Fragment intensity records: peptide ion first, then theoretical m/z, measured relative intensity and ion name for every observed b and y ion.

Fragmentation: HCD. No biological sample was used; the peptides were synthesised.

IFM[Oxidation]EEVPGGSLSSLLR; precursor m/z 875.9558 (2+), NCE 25
175.119 2 y1
261.160 2 b2
408.195 5 b3
537.238 3 b4
575.351 2 y5
666.280 14 b5
745.880 2 y14(2+)
765.349 20 b6
819.414 1 y15(2+)
832.489 1 y8
889.510 3 y9
986.563 100 y10
1085.631 11 y11
1214.674 5 y12
1343.717 5 y13
1490.752 1 y14

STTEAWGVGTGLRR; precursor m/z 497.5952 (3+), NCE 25
175.119 2 y1
189.087 12 b2
330.201 2 y6(2+)
408.246 13 y8(2+)
501.286 30 y9(2+)
536.804 46 y10(2+)
601.325 36 y11(2+)
651.849 100 y12(2+)
702.373 4 y13(2+)

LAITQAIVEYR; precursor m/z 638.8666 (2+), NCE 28
175.119 33 y1
185.128 8 b2
298.213 33 b3
338.182 29 y2
399.260 12 b4
439.740 4 y7(2+)
467.225 33 y3
490.264 12 y8(2+)
527.319 8 b5
566.293 62 y4
582.325 8 y10(2+)
598.356 17 b6
679.377 58 y5
750.414 100 y6
810.508 4 b8
878.473 62 y7
979.521 83 y8
1163.642 21 y10

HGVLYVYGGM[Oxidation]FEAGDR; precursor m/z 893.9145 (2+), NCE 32
175.119 31 y1
195.088 100 b2
290.146 3 y2
294.156 99 b3
407.240 54 b4
418.204 18 y4
547.247 4 y5
570.303 48 b5
669.372 32 b6
694.315 5 y6
832.435 8 b7
898.372 3 y8
955.394 22 y9
1118.457 31 y10
1217.526 18 y11
1380.589 16 y12
1493.673 12 y13
1592.741 5 y14
1649.763 4 y15

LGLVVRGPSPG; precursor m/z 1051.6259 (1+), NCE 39
171.113 16 b2
173.092 59 y2
260.124 8 y3
284.197 100 b3
357.177 4 y4
383.265 36 b4
414.198 8 y5
482.334 6 b5
570.299 9 y6
638.435 35 b6
669.368 5 y7
695.456 9 b7

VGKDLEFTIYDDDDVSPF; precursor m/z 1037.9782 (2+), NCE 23
263.139 100 y2
350.171 34 y3
400.219 2 b4
513.303 3 b5
642.346 8 b6
789.414 8 b7
794.320 2 y7
813.862 4 b14(2+)
863.396 2 b15(2+)
890.462 7 b8
906.912 7 b16(2+)
909.347 4 y8
955.439 3 b17(2+)
1003.546 22 b9
1072.411 16 y9
1166.609 8 b10
1185.495 3 y10
1281.636 3 b11
1286.542 3 y11
1396.663 1 b12
1433.611 2 y12
1511.690 1 b13
1626.717 1 b14
1725.785 10 b15
1812.817 18 b16

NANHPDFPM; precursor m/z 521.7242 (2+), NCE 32
150.058 3 y1
186.087 4 b2
247.111 100 y2
300.130 1 b3
325.138 2 b6(2+)
394.180 2 y3
398.672 1 b7(2+)
437.189 25 b4
534.242 2 b5
606.259 3 y5
649.269 27 b6
796.337 67 b7
857.361 2 y7
928.398 1 y8

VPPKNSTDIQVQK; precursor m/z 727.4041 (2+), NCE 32
147.113 4 y1
197.128 13 b2
275.171 5 y2
374.240 5 y3
502.298 2 y4
540.788 4 b10(2+)
615.382 7 y5
629.344 11 y11(2+)
677.870 100 y12(2+)
730.409 1 y6
831.457 1 y7
839.426 1 b8
918.489 4 y8
952.510 2 b9
1032.532 9 y9
1080.568 7 b10
1160.627 2 y10
1179.637 3 b11
1257.680 35 y11

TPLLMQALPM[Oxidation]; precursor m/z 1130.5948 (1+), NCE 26
263.106 14 y2
312.192 2 b3
376.190 4 y3
425.276 7 b4
556.316 7 b5
575.286 3 y5
684.375 14 b6
706.326 2 y6
755.412 59 b7
868.496 100 b8
965.549 2 b9

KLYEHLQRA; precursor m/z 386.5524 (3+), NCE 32
246.156 9 y2
312.682 70 y5(2+)
374.215 62 y3
377.204 20 y6(2+)
458.735 48 y7(2+)
487.299 100 y4
515.277 47 y8(2+)
534.292 4 b4
624.358 68 y5
671.351 7 b5
753.400 60 y6
916.464 21 y7

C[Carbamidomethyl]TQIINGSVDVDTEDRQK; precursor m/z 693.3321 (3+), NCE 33
147.113 24 y1
262.086 37 b2
275.171 5 y2
388.698 13 y6(2+)
390.144 66 b3
431.272 21 y3
495.746 13 y8(2+)
503.228 32 b4
546.299 13 y4
553.260 17 y9(2+)
602.794 14 y10(2+)
616.312 9 b5
646.310 9 y11(2+)
674.821 46 y12(2+)
675.342 41 y5
730.355 7 b6
731.842 82 y13(2+)
776.390 42 y6
787.377 5 b7
788.384 100 y14(2+)
844.926 38 y15(2+)
891.417 70 y7
908.955 14 y16(2+)
959.479 5 y17(2+)
973.477 4 b9
990.485 29 y8
1105.512 61 y9
1204.580 13 y10
1291.612 8 y11
1348.634 16 y12
1462.677 13 y13

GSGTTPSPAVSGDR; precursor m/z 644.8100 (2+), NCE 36
145.061 2 b2
175.119 9 y1
303.130 3 b4
347.167 2 y3
351.182 12 y7(2+)
394.698 1 y8(2+)
404.178 1 b5
434.199 8 y4
443.225 3 y9(2+)
493.749 1 y10(2+)
533.268 5 y5
604.305 4 y6
701.358 27 y7
788.390 11 y8
855.421 2 b10
885.442 100 y9
942.453 3 b11
986.490 11 y10

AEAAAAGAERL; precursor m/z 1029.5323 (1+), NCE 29
201.087 2 b2
272.124 6 b3
288.203 35 y2
343.161 8 b4
414.198 15 b5
417.246 4 y3
485.235 10 b6
488.283 2 y4
542.257 15 b7
545.304 6 y5
613.294 13 b8
616.341 6 y6
687.378 4 y7
742.337 8 b9
758.416 4 y8
829.453 100 y9
898.438 35 b10

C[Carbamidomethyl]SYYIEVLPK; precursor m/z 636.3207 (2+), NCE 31
147.113 9 y1
244.166 100 y2
248.070 45 b2
357.250 26 y3
411.133 38 b3
431.258 1 y7(2+)
456.318 13 y4
574.197 9 b4
585.361 27 y5
687.281 3 b5
698.445 44 y6
816.323 6 b6
861.508 50 y7
915.392 3 b7
1024.571 41 y8
1111.603 15 y9